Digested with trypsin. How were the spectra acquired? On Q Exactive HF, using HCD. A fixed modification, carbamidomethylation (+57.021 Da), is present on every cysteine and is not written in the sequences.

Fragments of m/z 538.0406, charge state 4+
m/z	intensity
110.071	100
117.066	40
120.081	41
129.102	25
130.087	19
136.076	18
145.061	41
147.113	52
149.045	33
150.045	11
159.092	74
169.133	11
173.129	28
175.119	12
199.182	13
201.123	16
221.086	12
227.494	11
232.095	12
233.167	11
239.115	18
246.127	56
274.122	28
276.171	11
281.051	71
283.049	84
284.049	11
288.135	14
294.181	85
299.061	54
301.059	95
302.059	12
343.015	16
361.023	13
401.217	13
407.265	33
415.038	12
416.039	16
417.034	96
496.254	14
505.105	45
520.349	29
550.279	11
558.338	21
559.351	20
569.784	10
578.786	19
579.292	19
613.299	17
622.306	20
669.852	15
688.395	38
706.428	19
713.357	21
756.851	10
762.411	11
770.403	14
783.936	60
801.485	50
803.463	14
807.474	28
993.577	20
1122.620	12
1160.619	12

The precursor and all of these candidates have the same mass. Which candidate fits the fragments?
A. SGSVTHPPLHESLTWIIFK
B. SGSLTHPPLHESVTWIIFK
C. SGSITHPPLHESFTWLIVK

Answer: B
For the b and y ions, the match counts are 8 for A, 13 for B and 8 for C.

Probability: 99%
Identified fragments: 110.071 -> immonium H, 294.181 -> y(2), 159.092 -> immonium W, 783.936 -> y(13)²⁺, 147.113 -> y(1), 145.061 -> b(2), 120.081 -> immonium F, 117.066 -> a(2), 407.265 -> y(3), 520.349 -> y(4), 173.129 -> internal-SL-CO, 807.474 -> y(6), 129.102 -> y(1)-H2O, 713.357 -> b(14)-H2O²⁺, 993.577 -> y(8), 622.306 -> b(12)²⁺, 130.087 -> y(1)-NH3, 579.292 -> b(11)²⁺ 13C, 706.428 -> y(5), 578.786 -> b(11)²⁺, 239.115 -> internal-TH, 613.299 -> b(12)-H2O²⁺, 201.123 -> internal-SL, 288.135 -> internal-TW, 401.217 -> internal-TWI, 1122.620 -> y(9), 232.095 -> b(3), 276.171 -> y(2)-H2O, 569.784 -> b(11)-H2O²⁺